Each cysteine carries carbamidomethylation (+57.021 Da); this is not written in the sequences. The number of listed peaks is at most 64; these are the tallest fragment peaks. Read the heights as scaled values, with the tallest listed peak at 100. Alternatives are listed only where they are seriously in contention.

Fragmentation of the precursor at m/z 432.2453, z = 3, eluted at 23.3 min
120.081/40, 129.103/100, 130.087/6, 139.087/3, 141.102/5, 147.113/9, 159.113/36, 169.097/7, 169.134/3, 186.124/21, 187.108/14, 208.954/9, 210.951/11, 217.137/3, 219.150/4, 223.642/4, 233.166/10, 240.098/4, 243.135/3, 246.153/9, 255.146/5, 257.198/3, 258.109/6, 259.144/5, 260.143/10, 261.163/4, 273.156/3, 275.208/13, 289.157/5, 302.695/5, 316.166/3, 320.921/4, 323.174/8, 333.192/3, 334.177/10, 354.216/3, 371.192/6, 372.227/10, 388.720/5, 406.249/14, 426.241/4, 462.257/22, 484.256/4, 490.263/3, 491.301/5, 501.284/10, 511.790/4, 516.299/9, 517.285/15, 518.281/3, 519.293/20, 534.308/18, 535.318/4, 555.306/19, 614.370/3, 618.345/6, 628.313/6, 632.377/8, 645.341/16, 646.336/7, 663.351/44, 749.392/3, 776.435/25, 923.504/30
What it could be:
1. GKSVFLEQMKK: secure, 99%
Monoisotopic mass: 1293.7115 Da
Error: +2.0 ppm
Matched intensity: 86%
Bonds covered: 9 of 10
Source protein: eIF5-mimic protein 2 (BZW1, Q7L1Q6)
Residues: 389-399
Protein's organism: Homo sapiens
Identified fragments: 120.081 imm F, 129.103 y1-H2O, 130.087 y1-NH3, 147.113 y1, 159.113 int. SV-CO, 169.097 b2-NH3, 186.124 b2, 187.108 int. SV, 233.166 int. FL-CO, 240.098 int. EQ-H2O, 243.135 int. LE, 255.146 b3-H2O, 257.198 y2-H2O, 258.109 int. EQ, 259.144 y4-NH3²⁺, 260.143 int. MK, 261.163 int. FL, 273.156 b3, 275.208 y2, 316.166 int. SVF-H2O, 323.174 y5-H2O²⁺, 334.177 int. SVF, 354.216 b4-H2O, 371.192 int. LEQ, 372.227 b4, 388.720 y6²⁺, 406.249 y3, 426.241 p-H2O³⁺, 462.257 y7²⁺, 491.301 a5, 501.284 b5-H2O, 511.790 y8²⁺, 516.299 y4-H2O, 517.285 y4-NH3, 519.293 b5, 534.308 y4, 555.306 y9²⁺, 614.370 b6-H2O, 632.377 b6, 645.341 y5-H2O, 663.351 y5, 776.435 y6, 923.504 y7

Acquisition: The sample material stems from Homo sapiens. The protease here was trypsin. Fragmentation was done with HCD.